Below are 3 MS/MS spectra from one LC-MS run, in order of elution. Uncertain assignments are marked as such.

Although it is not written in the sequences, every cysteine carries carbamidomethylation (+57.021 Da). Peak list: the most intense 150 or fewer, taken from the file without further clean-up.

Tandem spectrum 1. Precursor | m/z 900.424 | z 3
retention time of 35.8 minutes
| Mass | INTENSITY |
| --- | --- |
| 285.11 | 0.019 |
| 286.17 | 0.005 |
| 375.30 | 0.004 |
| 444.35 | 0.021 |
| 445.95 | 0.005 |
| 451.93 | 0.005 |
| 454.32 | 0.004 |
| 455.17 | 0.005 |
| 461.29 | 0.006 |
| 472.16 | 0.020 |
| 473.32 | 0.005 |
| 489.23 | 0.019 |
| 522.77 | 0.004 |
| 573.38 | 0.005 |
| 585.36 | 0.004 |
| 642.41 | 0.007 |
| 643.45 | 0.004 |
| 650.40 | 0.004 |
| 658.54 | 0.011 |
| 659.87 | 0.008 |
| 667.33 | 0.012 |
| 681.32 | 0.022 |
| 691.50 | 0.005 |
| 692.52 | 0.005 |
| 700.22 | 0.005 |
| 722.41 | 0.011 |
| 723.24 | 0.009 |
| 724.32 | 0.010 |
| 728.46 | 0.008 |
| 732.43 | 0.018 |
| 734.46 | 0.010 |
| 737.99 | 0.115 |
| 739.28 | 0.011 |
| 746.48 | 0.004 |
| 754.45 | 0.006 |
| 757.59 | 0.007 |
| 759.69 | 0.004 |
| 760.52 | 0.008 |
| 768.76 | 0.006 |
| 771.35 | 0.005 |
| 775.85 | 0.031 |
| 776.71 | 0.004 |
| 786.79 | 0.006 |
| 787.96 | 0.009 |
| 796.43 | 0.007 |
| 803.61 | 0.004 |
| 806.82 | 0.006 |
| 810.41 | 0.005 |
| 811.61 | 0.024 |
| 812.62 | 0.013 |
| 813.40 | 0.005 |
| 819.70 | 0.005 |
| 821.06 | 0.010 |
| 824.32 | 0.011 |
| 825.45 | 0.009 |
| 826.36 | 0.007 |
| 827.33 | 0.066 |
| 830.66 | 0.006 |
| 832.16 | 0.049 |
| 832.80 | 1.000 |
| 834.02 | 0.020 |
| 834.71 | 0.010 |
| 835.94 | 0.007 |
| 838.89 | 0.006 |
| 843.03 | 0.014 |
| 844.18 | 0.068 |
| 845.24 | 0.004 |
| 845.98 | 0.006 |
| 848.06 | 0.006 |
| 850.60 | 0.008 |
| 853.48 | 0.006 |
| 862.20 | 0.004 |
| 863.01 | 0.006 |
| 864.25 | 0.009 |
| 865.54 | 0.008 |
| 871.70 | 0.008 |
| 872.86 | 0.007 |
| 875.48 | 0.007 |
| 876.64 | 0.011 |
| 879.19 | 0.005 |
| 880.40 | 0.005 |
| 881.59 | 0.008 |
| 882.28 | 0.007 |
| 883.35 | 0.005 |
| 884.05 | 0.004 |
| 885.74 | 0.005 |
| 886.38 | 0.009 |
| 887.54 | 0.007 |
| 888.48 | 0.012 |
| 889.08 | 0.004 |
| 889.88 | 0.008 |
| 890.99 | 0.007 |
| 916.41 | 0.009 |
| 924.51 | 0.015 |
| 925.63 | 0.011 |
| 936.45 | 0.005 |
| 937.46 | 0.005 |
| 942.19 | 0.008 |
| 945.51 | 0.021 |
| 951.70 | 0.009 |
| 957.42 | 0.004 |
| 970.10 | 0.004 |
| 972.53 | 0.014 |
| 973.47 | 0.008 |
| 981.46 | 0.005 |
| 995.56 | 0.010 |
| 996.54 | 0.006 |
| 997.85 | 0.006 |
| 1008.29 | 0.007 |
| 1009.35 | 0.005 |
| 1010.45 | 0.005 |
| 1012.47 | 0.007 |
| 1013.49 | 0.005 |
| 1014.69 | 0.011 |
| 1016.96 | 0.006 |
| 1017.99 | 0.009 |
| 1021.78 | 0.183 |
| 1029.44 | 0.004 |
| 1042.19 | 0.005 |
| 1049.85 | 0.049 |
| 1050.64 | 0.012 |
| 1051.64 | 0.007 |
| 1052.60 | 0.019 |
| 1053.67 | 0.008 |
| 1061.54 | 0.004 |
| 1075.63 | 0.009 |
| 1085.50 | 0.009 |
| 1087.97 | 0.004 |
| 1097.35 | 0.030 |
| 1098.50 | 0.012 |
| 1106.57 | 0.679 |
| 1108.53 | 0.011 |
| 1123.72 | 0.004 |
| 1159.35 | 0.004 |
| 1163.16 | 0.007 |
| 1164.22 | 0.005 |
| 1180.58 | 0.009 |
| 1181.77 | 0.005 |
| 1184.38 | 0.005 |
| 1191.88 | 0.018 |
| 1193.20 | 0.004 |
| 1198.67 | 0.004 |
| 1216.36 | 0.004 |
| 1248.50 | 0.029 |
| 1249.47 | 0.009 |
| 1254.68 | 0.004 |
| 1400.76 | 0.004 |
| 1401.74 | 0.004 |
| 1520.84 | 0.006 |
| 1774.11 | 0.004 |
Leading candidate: GFP(ox)GNP(ox)GPP(ox)GSP(ox)GAAGHQGAIGSP(ox)GPAGPR
Certainty: very low, 35%
Could also be: something unlisted [medium, 65%]
Peaks accounted for: 832.80 [y28³⁺]; 737.99 [y25³⁺]; 1049.85 [y24²⁺]; 775.85 [y26³⁺]; 1248.50 [y28²⁺]; 811.61 [y9]; 681.32 [y23³⁺]; 472.16 [b5-NH3]; 812.62 [y9 13C]; 473.32 [b5-NH3 13C]

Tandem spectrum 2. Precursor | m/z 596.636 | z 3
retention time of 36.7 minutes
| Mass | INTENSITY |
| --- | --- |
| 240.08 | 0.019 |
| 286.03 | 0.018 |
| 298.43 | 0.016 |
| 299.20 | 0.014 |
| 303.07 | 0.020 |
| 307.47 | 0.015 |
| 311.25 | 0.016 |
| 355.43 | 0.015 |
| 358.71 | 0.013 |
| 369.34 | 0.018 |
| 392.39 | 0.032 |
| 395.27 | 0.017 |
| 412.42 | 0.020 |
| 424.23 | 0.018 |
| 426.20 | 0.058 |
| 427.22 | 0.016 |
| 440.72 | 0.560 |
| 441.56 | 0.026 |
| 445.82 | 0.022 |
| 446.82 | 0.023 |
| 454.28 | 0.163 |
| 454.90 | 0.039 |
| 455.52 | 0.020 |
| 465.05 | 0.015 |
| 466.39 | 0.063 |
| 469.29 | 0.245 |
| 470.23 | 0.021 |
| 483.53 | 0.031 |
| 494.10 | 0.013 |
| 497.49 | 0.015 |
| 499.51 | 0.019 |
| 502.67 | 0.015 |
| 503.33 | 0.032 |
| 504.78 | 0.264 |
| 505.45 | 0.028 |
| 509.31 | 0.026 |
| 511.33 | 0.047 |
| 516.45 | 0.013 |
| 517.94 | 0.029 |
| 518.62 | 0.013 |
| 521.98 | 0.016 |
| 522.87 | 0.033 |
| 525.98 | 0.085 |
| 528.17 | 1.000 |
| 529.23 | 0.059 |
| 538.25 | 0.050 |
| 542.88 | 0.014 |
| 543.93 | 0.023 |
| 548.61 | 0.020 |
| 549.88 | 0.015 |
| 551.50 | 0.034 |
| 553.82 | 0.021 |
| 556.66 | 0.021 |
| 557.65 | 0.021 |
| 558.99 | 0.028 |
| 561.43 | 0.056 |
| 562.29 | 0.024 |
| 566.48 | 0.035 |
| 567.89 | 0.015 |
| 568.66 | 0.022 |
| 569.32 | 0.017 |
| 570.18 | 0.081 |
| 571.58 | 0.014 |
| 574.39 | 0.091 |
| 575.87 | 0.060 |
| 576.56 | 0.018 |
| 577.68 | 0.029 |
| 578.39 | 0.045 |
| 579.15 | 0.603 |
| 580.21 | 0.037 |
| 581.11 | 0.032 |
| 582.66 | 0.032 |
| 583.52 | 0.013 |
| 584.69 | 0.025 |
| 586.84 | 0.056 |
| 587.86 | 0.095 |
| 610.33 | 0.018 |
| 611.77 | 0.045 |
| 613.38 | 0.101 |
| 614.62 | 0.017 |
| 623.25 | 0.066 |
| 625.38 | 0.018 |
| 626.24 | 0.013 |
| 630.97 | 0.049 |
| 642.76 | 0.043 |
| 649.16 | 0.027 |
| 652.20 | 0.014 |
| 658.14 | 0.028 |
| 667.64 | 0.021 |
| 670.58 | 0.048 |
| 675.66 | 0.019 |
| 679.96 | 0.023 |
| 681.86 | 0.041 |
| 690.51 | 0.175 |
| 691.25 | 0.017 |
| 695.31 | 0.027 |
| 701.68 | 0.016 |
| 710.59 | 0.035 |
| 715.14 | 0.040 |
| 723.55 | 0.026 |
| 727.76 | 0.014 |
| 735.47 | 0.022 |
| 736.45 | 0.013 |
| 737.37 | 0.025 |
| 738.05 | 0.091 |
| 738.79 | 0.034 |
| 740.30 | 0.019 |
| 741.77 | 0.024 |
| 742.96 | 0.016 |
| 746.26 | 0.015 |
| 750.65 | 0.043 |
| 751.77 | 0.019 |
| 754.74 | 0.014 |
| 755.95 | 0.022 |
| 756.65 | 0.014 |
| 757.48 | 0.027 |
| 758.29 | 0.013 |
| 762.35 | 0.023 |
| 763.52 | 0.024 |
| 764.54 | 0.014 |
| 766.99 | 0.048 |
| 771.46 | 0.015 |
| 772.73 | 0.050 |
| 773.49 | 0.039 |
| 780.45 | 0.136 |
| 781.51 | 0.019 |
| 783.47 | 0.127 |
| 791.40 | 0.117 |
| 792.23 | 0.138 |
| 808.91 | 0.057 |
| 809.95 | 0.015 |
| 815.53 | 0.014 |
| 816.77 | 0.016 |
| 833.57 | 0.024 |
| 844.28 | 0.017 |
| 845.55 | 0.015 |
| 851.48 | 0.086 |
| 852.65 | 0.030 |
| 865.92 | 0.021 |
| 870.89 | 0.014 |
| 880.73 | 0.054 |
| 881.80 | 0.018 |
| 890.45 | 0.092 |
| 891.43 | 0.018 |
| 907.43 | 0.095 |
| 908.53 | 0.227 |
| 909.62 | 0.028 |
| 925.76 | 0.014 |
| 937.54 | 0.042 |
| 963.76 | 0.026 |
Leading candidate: TGPP(ox)GPSGIAGPP(ox)GPP(ox)GAAGK
Certainty: medium, 65%
Could also be: something unlisted [very low, 35%]
Peaks accounted for: 579.15 [b14-H2O²⁺]; 440.72 [y10²⁺]; 504.78 [y12²⁺]; 469.29 [y11²⁺]; 908.53 [b11]; 780.45 [b9]; 783.47 [y9]; 613.38 [y7]; 890.45 [b11-H2O]; 851.48 [b10]; 426.20 [b5]; 937.54 [y11]; 852.65 [b10 13C]; 909.62 [b11 13C]; 781.51 [b9 13C]; 891.43 [b11-H2O 13C]; 427.22 [b5 13C]

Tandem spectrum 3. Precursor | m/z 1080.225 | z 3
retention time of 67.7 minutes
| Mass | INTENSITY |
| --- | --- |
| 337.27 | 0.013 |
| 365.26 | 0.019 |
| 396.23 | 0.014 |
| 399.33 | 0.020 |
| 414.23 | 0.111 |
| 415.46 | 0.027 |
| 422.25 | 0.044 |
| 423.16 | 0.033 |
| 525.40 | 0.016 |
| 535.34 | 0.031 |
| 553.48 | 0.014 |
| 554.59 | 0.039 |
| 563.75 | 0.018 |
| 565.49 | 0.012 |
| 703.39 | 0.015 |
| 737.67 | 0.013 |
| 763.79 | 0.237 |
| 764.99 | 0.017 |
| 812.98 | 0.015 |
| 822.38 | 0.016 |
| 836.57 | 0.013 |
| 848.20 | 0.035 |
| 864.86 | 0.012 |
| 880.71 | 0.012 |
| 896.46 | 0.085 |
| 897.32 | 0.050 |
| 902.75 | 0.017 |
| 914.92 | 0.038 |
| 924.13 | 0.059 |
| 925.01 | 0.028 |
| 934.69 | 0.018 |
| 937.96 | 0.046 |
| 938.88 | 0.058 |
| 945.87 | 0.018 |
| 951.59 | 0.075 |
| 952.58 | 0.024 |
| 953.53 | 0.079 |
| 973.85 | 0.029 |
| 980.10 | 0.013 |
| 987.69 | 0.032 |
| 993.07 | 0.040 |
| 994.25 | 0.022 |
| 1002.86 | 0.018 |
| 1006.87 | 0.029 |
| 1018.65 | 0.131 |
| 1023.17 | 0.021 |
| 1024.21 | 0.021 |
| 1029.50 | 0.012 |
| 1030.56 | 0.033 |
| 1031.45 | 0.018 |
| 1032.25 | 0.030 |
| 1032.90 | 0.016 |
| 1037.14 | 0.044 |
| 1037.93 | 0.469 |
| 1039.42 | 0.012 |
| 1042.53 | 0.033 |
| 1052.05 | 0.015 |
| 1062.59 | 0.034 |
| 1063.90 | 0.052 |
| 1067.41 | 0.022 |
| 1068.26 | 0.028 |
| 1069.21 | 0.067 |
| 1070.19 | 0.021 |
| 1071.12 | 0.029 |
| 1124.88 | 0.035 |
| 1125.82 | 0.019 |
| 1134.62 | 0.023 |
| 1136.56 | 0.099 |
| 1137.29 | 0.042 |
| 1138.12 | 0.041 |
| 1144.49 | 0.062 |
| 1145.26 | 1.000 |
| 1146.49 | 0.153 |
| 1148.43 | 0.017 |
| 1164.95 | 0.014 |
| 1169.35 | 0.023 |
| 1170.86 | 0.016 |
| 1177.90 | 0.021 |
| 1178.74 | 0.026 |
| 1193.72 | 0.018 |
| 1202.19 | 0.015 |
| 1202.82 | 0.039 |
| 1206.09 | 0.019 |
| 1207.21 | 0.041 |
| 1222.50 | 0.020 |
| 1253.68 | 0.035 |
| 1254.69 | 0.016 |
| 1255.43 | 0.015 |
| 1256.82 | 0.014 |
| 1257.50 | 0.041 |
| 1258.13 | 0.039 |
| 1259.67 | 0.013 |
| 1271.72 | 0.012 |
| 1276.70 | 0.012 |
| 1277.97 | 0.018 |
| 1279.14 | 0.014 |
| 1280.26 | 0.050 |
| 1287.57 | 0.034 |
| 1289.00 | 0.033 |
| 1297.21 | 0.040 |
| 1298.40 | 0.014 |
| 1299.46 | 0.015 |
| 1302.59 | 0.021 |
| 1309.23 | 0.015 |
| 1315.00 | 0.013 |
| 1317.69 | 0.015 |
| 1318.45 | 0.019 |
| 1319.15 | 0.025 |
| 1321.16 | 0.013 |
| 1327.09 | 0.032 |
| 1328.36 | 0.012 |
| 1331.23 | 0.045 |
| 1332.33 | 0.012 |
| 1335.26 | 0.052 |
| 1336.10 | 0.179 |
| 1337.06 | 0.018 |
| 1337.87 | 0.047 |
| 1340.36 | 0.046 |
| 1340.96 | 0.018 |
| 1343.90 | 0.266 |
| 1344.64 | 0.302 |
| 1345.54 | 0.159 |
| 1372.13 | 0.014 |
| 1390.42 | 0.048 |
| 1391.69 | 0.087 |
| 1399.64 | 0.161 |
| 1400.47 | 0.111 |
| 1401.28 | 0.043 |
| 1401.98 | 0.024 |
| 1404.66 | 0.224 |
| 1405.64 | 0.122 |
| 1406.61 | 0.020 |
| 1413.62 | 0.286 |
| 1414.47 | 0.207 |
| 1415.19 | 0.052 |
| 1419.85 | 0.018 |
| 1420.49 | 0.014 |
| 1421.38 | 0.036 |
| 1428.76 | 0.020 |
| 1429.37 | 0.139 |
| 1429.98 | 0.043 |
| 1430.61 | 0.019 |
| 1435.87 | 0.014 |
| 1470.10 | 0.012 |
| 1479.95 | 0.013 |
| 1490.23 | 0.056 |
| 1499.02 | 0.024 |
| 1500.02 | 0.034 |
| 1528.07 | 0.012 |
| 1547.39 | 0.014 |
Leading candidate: unassigned

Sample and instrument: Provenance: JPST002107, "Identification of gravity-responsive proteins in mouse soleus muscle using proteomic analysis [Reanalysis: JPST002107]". Sample source (organism): Mus musculus. Sample conditions: strain: C57BL/6J; material: soleus muscle; treatment: hypergravity. The peptides come from proteins digested with trypsin. The instrument used was LTQ Orbitrap Elite. Fragments were measured at unit resolution, so match them within 0.5 m/z.